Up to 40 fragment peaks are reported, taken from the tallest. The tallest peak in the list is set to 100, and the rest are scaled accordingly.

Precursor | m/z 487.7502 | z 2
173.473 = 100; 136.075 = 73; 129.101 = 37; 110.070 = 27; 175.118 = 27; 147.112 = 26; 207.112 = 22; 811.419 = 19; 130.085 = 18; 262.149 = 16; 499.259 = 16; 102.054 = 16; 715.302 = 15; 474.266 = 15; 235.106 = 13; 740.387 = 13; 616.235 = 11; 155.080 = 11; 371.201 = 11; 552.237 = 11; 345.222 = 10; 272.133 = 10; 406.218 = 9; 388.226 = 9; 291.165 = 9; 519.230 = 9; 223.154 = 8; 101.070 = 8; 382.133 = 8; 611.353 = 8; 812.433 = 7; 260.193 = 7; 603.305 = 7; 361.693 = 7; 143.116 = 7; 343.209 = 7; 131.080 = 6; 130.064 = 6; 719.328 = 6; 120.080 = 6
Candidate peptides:
1. YAEHDVIK [99%]
Elemental formula: C44H67N11O14
Calculated mass: 973.4869 Da
Matched intensity: 50%
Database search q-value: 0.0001
Neutral mass: 973.486 Da
Order not shown by the fragments: H4-D5
Ion assignments:
mz,ion
102.054,E immonium
110.070,H immonium
129.101,y1-H2O
130.085,y1-NH3
136.075,Y immonium
147.112,y1
207.112,a2
235.106,b2
260.193,y2
361.693,y6-H2O++
382.133,internal EHD
406.218,y7++
611.353,y5
616.235,b5
715.302,b6
740.387,y6
811.419,y7

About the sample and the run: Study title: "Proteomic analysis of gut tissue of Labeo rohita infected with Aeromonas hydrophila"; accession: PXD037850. The sample originates from Labeo rohita. Recorded for this sample: material: intestine tissue; treatment: vehicle (PBS injection); time: 48 hours post infection. Proteins were subjected to digestion with trypsin. Fragmentation: HCD; instrument: Orbitrap Fusion.